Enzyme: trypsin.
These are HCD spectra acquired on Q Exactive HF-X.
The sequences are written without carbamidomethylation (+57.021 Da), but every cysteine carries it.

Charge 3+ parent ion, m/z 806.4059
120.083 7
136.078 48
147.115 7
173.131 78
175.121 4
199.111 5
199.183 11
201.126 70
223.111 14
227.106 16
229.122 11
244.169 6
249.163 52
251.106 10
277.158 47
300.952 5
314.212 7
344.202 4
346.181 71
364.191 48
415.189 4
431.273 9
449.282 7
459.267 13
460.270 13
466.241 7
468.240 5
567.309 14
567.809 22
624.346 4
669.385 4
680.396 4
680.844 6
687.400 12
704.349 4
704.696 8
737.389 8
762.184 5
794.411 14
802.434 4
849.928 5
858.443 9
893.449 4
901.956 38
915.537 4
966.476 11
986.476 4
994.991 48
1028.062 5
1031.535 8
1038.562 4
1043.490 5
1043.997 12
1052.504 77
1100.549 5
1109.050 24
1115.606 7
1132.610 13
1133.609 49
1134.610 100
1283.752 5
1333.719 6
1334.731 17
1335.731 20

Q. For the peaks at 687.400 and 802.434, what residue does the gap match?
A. The difference is 115.034, which corresponds to aspartate (D), residue mass 115.027.

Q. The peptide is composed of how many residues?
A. 21 amino acid residues.

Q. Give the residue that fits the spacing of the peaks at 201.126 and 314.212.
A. The spacing comes out at 113.086. That corresponds to leucine or isoleucine (L/I), residue mass 113.084.

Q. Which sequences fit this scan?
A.
* SLIDGESQNLNEMIADLENRR (prob. 0.99)

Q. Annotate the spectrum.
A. 173.131 = a2, 175.121 = y1, 201.126 = b2, 314.212 = b3, 344.202 = y5++, 415.189 = internal IDGE, 669.385 = y5-H2O, 680.844 = y11++, 687.400 = y5, 737.389 = y12++, 794.411 = y13++, 802.434 = y6, 849.928 = y14-NH3++, 858.443 = y14++, 893.449 = y15-NH3++, 901.956 = y15++, 966.476 = y16++, 986.476 = y17-NH3++, 994.991 = y17++, 1043.490 = y18-H2O++, 1043.997 = y18-NH3++, 1052.504 = y18++, 1109.050 = y19++